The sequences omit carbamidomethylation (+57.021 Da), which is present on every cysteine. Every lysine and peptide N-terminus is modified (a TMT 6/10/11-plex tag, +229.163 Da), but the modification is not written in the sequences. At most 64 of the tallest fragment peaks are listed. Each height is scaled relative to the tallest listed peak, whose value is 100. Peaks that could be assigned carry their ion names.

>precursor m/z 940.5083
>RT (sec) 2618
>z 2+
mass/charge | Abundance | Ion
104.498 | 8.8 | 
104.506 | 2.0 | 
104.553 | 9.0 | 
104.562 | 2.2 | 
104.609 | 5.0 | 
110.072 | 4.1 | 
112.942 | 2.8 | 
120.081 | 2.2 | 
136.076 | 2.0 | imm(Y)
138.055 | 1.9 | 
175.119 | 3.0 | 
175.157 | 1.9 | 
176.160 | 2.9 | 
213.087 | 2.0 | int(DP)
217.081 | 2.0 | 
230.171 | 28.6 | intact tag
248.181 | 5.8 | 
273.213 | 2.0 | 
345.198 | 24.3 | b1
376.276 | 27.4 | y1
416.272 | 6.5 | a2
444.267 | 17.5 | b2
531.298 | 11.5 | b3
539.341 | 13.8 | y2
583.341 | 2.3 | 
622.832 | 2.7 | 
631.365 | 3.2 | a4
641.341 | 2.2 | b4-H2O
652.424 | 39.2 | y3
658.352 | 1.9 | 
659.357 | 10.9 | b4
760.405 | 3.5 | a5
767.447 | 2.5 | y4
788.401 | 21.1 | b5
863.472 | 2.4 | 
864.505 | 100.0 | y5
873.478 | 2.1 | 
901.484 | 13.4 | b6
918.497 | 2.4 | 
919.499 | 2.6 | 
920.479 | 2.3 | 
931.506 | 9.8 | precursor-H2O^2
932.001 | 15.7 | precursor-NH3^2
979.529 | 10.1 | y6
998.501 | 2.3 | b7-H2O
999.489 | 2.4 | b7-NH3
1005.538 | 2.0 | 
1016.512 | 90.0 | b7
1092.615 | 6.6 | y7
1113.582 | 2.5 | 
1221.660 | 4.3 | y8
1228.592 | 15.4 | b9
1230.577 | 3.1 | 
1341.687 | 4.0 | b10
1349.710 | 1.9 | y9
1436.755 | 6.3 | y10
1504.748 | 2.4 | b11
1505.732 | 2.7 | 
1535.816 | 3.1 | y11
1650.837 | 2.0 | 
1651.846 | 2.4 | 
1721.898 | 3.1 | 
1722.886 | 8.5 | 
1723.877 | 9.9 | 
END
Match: DVSQELDPDLYK
Certainty: 99%
Mods: only the fixed ones
Share of listed intensity explained: 82%
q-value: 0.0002
From protein: Islet cell autoantigen 1 (Ica1, Q63054)
Observed mass: 1879.002 Da

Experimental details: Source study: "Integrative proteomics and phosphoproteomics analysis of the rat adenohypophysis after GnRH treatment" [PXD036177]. Organism of origin: Rattus norvegicus. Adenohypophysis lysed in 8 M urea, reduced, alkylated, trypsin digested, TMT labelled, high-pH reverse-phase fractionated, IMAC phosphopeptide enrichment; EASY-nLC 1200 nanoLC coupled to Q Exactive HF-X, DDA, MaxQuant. Experimental condition: material: adenohypophysis; multiplexed conditions: negative control and GnRH (gonadorelin) treated. The sample was digested using trypsin. Acquired with HCD fragmentation.